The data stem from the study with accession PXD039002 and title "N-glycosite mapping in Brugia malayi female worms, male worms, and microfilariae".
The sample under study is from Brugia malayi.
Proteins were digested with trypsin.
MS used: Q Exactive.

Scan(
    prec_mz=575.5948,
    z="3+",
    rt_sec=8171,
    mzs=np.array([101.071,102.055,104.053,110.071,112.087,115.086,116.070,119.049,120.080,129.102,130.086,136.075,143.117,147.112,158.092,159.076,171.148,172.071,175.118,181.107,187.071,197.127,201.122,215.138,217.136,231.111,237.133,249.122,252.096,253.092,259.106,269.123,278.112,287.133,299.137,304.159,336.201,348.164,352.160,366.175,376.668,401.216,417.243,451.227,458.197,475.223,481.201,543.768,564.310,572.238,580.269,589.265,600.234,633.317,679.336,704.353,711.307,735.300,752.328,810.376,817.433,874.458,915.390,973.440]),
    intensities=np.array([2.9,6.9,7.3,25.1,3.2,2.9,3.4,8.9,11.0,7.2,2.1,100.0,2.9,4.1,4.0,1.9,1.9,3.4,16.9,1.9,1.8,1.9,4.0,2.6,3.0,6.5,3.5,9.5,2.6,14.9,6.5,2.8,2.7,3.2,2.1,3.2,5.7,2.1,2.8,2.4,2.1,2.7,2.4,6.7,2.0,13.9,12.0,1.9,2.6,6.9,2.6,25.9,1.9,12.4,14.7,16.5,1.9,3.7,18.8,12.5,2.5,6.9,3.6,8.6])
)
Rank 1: VVHDIDMYYNGNER (99%)
Elemental formula: C74H109N21O25S
Calculated monoisotopic mass: 1723.7624 Da
Bond coverage: 10 of 13
Protein's organism: Brugia malayi
Neutral mass: 1723.763 Da
Peak assignments: y1 = 175.12 | y2 = 304.16 | y4 = 475.22 | y5 = 589.27 | y6 = 752.33 | y6 2+ = 376.67 | y7 = 915.39 | y7 2+ = 458.20 | b3 = 336.20 | b4 = 451.23 | b5 = 564.31 | b6 = 679.34 | b7 = 810.38 | b8 = 973.44 | b12 2+ = 711.31 | y1-NH3 = 158.09 | y2-NH3 = 287.13 | y5-NH3 = 572.24 | y6-NH3 = 735.30 | a2 = 171.15 | int(NG) = 172.07 | int(VH) = 237.13 | int(HD) = 253.09 | int(YN) = 278.11 | int(VHD) = 352.16 | int(HDI) = 366.18 | int(HDID) = 481.20 | Imm-E = 102.06 | Imm-M = 104.05 | Imm-H = 110.07 | Imm-R-NH3 = 112.09 | Imm-Y = 136.08